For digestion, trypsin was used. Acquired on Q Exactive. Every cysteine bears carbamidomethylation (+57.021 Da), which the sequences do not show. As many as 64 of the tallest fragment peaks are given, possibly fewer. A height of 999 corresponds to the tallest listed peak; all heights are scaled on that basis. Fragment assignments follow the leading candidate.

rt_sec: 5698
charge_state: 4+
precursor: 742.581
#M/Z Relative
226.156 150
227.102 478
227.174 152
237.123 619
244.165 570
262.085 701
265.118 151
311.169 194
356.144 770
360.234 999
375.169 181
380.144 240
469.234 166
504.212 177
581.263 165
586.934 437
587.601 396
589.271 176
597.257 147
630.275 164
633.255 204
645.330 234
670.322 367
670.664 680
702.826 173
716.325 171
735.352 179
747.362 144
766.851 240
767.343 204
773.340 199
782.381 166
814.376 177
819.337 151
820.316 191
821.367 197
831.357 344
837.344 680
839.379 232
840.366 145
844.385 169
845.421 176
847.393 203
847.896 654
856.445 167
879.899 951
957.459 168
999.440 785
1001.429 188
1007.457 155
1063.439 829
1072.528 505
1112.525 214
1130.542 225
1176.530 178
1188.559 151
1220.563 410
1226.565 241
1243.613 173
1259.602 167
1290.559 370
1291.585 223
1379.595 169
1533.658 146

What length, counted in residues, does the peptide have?
Length: 26 residues.

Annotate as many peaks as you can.
360.234 y3 +GKR, 1063.439 y9, 1176.530 y10 +I, 1290.559 y11 +N, 766.851 y13²⁺ +EI, 879.899 y15²⁺ +PE, 586.934 y15³⁺, 262.085 b2 +NM(+15.99), 375.169 b3 +L, 504.212 b4 +E, 633.255 b5 +E, 837.344 b7 +FG, 1007.457 b9 +LG, 645.330 y6-CH4SO, 999.440 y9-CH4SO, 1112.525 y10-CH4SO, 1226.565 y11-CH4SO, 847.896 y15-CH4SO²⁺, 311.169 b3-CH4SO, 716.325 b6-CH4SO, 819.337 b7-H2O, 820.316 b7-NH3, 356.144 internal PEE

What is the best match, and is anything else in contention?
NM(+15.99)LEEFGLGDSPEEINIGCHSM(+15.99)DGKR [0.99]

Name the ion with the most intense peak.
Assignment for m/z 360.234: y3, i.e. the last 3 residues (GKR), charge 1+.